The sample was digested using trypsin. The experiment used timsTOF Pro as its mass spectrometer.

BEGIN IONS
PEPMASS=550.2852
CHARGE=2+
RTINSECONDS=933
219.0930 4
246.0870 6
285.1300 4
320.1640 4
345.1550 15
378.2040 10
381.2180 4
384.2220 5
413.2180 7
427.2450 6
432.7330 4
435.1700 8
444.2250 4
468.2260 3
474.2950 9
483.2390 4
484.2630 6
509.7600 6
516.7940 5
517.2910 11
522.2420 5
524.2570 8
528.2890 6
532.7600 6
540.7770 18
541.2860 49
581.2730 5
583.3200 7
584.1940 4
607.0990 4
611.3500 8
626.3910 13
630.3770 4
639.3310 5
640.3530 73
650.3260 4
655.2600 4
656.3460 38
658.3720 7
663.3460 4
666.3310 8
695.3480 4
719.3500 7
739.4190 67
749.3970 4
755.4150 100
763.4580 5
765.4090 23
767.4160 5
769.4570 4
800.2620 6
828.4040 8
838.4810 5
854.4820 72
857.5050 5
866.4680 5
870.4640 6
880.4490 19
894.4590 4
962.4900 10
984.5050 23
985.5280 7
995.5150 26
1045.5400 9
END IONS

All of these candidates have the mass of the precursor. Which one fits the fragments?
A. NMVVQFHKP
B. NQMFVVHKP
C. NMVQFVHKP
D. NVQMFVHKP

A.

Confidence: 99%
Labelled peaks: b2 = 246.0870, int(FH) = 285.1300, y5-17^2 = 320.1640, b3 = 345.1550, y3 = 381.2180, b4 = 444.2250, y4 = 528.2890, prec-18^2 = 541.2860, y5 = 656.3460, b6 = 719.3500, y6 = 755.4150, y7 = 854.4820, b8 = 984.5050, y8 = 985.5280